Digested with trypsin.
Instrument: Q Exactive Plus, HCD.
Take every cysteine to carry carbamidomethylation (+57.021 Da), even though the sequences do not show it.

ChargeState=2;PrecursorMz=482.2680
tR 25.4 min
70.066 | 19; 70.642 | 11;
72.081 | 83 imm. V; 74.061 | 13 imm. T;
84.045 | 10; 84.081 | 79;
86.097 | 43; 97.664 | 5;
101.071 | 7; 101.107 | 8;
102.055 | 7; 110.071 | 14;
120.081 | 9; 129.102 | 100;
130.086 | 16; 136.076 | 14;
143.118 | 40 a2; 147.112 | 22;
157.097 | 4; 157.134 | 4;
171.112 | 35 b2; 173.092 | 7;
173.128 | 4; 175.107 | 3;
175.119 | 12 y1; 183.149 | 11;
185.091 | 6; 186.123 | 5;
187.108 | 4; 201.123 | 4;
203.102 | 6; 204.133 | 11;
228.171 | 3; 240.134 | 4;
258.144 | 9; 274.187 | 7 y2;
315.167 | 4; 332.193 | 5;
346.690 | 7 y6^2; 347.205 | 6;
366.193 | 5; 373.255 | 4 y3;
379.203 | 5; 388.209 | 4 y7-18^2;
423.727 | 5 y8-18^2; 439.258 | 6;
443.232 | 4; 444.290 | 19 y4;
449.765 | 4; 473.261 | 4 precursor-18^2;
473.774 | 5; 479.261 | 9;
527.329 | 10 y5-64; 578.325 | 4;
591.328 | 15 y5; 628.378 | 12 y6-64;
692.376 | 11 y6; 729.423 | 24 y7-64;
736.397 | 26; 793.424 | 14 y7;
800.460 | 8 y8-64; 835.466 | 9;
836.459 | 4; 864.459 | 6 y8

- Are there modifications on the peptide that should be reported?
  Yes (oxidation on M5).

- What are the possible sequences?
  VATTM[Oxidation]AVVR
Probability correct: 0.99
Probably mixed in: KVSAVFQGK, charge 2, m/z 482.28; its peaks: y1 147.112, y2 204.133, b2 228.171, y3 332.193, y4 479.261, y5 578.325, y7 736.397, y8 835.466